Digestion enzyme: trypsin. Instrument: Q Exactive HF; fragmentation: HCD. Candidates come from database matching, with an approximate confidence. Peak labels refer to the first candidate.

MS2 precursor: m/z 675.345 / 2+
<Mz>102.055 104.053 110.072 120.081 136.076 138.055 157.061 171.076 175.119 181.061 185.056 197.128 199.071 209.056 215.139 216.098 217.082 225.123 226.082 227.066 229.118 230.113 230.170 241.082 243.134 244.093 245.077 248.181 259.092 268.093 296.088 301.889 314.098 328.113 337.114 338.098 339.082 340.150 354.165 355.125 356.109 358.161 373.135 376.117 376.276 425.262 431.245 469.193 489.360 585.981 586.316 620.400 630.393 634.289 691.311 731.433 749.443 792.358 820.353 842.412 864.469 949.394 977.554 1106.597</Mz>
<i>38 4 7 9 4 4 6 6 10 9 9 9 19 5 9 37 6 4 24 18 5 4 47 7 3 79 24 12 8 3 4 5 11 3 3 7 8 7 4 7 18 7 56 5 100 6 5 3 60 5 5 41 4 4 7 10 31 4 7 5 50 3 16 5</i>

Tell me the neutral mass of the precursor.
Evaluating 2 × (m/z − 1.00728) gives 1348.675 Da.

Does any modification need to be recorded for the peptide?
Yes, this peptide has a TMT 6/10/11-plex tag on K9.

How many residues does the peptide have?
Its length is 9 residues.

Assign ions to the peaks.
376.276 [y1] | 489.360 [y2] | 620.400 [y3] | 749.443 [y4] | 864.469 [y5] | 977.554 [y6] | 1106.597 [y7] | 244.093 [b2] | 373.135 [b3] | 731.433 [y4-H2O] | 226.082 [b2-H2O] | 227.066 [b2-NH3] | 355.125 [b3-H2O] | 356.109 [b3-NH3] | 469.193 [b4-NH3] | 216.098 [a2] | 215.139 [int. EI-CO] | 217.082 [int. DE-CO] | 225.123 [int. EI-H2O] | 229.118 [int. ID] | 241.082 [int. EE-H2O] | 243.134 [int. EI] | 245.077 [int. DE] | 259.092 [int. EE] | 340.150 [int. EID-H2O] | 358.161 [int. EID] | 376.117 [int. DEM] | 102.055 [Imm-E] | 104.053 [Imm-M] | 230.170 [cleaved tag]

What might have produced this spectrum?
{"NEEIDEMIK[TMT6plex]": "99%"}

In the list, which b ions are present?
b2 and b3.

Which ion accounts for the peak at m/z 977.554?
The peak at m/z 977.554 is y6: the last 6 residues (IDEMIK), charge 1+.

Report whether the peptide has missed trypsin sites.
None were missed.